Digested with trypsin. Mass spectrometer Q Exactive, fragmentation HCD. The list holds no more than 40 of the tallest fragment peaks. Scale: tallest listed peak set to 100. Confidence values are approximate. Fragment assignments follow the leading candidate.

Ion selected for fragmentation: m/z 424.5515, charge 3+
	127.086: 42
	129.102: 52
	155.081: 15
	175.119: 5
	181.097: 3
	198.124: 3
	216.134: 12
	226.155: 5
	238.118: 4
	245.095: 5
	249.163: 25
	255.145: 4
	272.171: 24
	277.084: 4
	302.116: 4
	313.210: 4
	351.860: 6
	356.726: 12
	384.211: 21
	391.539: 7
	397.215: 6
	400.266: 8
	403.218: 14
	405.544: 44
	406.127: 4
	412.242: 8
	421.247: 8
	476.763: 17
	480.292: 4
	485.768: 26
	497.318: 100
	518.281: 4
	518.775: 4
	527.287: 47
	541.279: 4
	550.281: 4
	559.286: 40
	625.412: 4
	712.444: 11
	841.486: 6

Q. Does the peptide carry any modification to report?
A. Yes. Modification entry: oxidation on M3.

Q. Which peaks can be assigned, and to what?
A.
mz,ion
497.318,y4
527.287,y9-CH4SO 2+
405.544,y10 3+
127.086,a2
559.286,y9 2+
485.768,y8 2+
249.163,y4 2+
272.171,y2
476.763,y8-H2O 2+
155.081,b2
403.218,precursor-CH4SO 3+
216.134,SK internal
356.726,y6 2+
712.444,y6
412.242,y7-H2O 2+
421.247,y7 2+
400.266,y3
841.486,y7
226.155,KP internal
245.095,PM[+15.9949] internal
175.119,y1
277.084,M[+15.9949]E internal
625.412,y5
313.210,y5 2+
406.127,M[+15.9949]EE internal
550.281,y9-H2O 2+
302.116,b3
255.145,y2-NH3
480.292,y4-NH3
238.118,b3-CH4SO
198.124,SK-H2O internal

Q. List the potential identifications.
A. {"GPM[+15.9949]EESKPKPR": 0.99}